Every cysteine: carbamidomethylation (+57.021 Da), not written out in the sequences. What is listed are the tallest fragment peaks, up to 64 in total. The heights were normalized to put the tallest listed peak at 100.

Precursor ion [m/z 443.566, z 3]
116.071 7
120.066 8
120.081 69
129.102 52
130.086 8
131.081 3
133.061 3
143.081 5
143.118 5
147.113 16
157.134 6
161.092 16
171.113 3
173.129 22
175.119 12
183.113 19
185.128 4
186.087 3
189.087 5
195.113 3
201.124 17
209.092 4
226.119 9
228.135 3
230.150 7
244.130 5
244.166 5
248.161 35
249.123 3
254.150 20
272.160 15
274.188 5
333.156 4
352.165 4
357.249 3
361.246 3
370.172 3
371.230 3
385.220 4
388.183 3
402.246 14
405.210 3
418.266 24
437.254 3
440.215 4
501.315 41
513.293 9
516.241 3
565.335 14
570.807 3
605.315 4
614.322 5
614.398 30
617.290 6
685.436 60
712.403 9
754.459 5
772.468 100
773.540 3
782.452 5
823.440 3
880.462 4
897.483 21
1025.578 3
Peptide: TSDKGQFFGITK 99%
Mods: none
Calculated monoisotopic mass: 1327.6772 Da
Cleavages seen: 10 of 11
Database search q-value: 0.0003
Measured neutral mass: 1327.676 Da
Residues whose order the peaks leave open: G5-Q6
Interpreted peaks: 116.071 [y2-NH3++], 120.081 [imm F], 129.102 [y1-H2O], 130.086 [y1-NH3], 147.113 [y1], 161.092 [a2], 189.087 [b2], 201.124 [y4-NH3++], 230.150 [y2-H2O], 248.161 [y2], 254.150 [int. GIT-H2O], 272.160 [int. GIT], 333.156 [int. GQF], 352.165 [int. FFG], 361.246 [y3], 388.183 [int. SDKG], 418.266 [y4], 513.293 [y9++], 565.335 [y5], 570.807 [y10++], 605.315 [y11-H2O++], 614.322 [y11++], 617.290 [b6], 712.403 [y6], 823.440 [y7-NH3], 880.462 [y8-NH3], 897.483 [y8], 1025.578 [y9]

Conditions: The peptides result from digestion with trypsin. MS used: Q Exactive.